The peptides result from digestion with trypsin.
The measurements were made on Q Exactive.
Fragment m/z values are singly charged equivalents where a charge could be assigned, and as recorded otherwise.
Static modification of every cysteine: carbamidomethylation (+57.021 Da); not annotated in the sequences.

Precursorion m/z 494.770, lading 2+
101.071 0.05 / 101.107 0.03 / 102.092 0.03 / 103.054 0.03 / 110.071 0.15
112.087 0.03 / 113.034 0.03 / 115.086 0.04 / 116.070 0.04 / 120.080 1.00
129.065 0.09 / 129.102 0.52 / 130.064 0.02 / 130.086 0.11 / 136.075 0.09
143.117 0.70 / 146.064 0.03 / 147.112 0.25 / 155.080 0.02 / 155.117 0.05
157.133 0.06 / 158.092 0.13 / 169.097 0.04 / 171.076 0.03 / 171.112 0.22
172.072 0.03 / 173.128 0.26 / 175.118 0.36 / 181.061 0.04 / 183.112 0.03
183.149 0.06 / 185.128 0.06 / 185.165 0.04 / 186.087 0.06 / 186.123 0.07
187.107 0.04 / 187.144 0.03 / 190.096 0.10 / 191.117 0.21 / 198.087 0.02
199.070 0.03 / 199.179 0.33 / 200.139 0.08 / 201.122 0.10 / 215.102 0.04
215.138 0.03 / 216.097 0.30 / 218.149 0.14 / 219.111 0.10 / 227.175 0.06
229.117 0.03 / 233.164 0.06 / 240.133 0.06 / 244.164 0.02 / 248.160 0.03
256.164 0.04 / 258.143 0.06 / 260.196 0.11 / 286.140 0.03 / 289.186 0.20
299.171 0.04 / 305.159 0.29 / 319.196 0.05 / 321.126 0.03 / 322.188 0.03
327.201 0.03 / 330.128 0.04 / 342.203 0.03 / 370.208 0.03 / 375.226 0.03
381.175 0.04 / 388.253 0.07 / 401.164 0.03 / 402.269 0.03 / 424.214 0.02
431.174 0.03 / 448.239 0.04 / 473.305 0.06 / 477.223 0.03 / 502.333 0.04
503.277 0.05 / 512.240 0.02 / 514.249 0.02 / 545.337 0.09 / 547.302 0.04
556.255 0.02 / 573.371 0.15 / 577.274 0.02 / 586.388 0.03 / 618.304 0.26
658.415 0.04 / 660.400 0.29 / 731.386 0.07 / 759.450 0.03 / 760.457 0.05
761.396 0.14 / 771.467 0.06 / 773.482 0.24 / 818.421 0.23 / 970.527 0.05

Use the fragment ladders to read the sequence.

Taking the precursor at m/z 494.770 with its charge of 2+, we get a neutral mass of 987.525 Da.

y series read C-terminus first; origin at water plus a proton (19.018):
y1 147.112: +128.094 = K
y2 218.149: +71.037 = A
y3 289.186: +71.037 = A
y4 388.253: +99.067 = V
y5 503.277: +115.024 = D
y6 618.304: +115.027 = D
y7 731.386: +113.082 = L/I
y8 818.421: +87.035 = S
Gap from the last y ion to MH+: 170.11 = maybe A + V, or G + L/I; order not shown

Reading the b ions from the N-terminus, with a proton (1.007) as the start:
b2 171.112: +170.105 = maybe A + V, or G + L/I; order not shown
b3 258.143: +87.031 = S

Putting the steps together: {170.105}SLDDVAAK. This is not a full sequence. L is written for L/I.

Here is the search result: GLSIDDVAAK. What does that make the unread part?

GL accounts for the 170.105 gap (calc. 170.106).
Whole peptide: calculated 987.524 Da, measured 987.525.

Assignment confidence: near certain, 99%
Peak annotations: {"imm. K": 101.107, "y1-H2O": 129.102, "y1-NH3": 130.086, "a2": 143.117, "y1": 147.112, "b2": 171.112, "y2-H2O": 200.139, "y2-NH3": 201.122, "y2": 218.149, "b3-H2O": 240.133, "b3": 258.143, "DVA internal": 286.140, "y3": 289.186, "DDV internal": 330.128, "y4": 388.253, "DDVA internal": 401.164, "SIDD internal": 431.174, "y5": 503.277, "y6": 618.304, "y7": 731.386, "y8": 818.421}